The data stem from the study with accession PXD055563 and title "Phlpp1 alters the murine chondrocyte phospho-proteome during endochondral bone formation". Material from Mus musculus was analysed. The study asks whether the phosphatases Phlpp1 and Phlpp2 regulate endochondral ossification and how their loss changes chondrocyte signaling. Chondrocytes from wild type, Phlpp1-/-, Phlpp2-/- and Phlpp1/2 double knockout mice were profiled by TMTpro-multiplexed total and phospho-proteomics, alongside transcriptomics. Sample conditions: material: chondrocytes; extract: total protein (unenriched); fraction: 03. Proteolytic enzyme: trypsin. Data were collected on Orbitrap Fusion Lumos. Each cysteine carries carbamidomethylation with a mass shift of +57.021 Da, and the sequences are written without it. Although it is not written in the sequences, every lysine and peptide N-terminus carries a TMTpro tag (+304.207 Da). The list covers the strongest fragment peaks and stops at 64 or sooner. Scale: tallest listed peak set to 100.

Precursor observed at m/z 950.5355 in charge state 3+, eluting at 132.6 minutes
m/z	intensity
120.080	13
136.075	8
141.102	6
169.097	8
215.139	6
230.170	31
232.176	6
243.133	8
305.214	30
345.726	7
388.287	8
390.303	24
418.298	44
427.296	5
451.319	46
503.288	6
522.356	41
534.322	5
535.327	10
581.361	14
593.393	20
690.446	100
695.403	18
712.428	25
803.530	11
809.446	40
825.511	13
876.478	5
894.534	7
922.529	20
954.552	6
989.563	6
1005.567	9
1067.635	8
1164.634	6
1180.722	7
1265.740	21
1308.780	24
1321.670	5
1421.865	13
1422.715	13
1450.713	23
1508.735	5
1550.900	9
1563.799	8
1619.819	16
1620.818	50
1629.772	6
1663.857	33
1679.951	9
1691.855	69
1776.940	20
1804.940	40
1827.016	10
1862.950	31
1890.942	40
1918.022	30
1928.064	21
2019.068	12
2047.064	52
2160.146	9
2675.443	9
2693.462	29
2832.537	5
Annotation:
ion	m/z
y1 +K	451.319
y2 +A	522.356
y3 +A	593.393
y4 +P	690.446
y4++	345.726
y5 +I	803.530
y6 +E[Cation:Na]	954.552
y7 +L	1067.635
y7++	534.322
y8 +L	1180.722
y10 +GA	1308.780
y11 +L	1421.865
y12 +E	1550.900
y13 +E	1679.951
y14 +F	1827.016
y15 +T	1928.064
b1 +L	418.298
b2 +Y	581.361
b3 +N	695.403
b4 +N	809.446
b5 +I	922.529
b15	2047.064
b16 +I	2160.146
b6-H2O	1005.567
a1	390.303
a5	894.534
a15	2019.068
PA-CO internal	141.102
PA internal	169.097
IT internal	215.139
EL internal	243.133
F immonium	120.080
Y immonium	136.075
intact tag	305.214
Peptide call: LYNNITFEELGALLEIPAAK and a sodium ion in place of a proton (+21.982 Da), position not fixed by the fragments
Est. probability: 90%
Also possible: none
Taxon: Mus musculus
Observed mass: 2848.585 Da